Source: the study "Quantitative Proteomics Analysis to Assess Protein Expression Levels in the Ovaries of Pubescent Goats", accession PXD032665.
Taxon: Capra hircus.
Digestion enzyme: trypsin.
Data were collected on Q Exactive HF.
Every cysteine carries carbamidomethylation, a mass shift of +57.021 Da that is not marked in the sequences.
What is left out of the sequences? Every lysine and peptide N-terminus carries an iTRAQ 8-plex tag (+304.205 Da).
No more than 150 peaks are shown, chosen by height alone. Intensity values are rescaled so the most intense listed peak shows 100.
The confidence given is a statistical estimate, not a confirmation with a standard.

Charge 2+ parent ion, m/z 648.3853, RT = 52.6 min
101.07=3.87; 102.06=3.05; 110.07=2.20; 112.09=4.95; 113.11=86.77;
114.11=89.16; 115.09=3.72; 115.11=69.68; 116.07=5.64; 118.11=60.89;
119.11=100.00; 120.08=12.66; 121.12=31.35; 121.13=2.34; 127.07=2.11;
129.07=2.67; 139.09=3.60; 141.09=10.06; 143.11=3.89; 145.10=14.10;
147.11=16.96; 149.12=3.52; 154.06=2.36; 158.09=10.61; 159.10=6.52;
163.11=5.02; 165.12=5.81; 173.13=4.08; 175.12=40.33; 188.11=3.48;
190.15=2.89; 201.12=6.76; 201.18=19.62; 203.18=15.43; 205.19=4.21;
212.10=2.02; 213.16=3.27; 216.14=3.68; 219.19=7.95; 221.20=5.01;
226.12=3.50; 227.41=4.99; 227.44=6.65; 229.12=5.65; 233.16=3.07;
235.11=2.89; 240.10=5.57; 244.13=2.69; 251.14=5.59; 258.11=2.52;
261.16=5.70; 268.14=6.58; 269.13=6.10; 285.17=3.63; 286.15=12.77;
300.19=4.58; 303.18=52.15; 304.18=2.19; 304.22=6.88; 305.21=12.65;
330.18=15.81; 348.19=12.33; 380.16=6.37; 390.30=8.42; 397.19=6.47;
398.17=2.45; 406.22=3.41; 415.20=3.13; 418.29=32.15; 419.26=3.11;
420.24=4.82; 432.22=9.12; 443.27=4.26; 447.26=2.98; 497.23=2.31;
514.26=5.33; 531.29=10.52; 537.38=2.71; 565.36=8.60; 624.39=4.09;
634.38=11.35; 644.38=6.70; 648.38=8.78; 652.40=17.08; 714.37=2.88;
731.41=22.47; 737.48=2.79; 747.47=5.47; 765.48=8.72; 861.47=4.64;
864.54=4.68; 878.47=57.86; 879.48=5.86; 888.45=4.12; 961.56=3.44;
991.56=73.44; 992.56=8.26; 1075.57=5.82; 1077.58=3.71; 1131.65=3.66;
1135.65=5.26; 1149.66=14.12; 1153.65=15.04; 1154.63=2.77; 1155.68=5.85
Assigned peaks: 175.12 is y1; 303.18 is y2; 432.22 is y3; 531.29 is y4; 644.38 is y5; 731.41 is y6; 878.47 is y7; 418.29 is b1; 565.36 is b2; 652.40 is b3; 765.48 is b4; 864.54 is b5; 158.09 is y1-NH3; 285.17 is y2-H2O; 286.15 is y2-NH3; 415.20 is y3-NH3; 514.26 is y4-NH3; 714.37 is y6-NH3; 634.38 is b3-H2O; 747.47 is b4-H2O; 390.30 is a1; 537.38 is a2; 624.39 is a3; 648.38 is precursor^2; 173.13 is internal SI-CO; 201.12 is internal SI; 213.16 is internal IV; 229.12 is internal VE; 240.10 is internal EQ-H2O; 258.11 is internal EQ; 300.19 is internal SIV; 330.18 is internal FSI-H2O; 348.19 is internal FSI; 447.26 is internal FSIV; 101.07 is immonium Q; 102.06 is immonium E; 112.09 is immonium R-NH3; 113.11 is reporter; 114.11 is reporter; 115.11 is reporter; 118.11 is reporter; 119.11 is reporter; 121.12 is reporter; 304.18 is y2 isotope; 879.48 is y7 isotope
Match: IFSIVEQR (very high)
Modifications: only the fixed ones
Formula: C52[13C]7H98N15[15N]O16
Calculated monoisotopic mass: 1294.7552 Da
Explained intensity: 67%
Cleavages seen: 7 of 7
Neutral mass: 1294.756 Da
Order taken from the database: none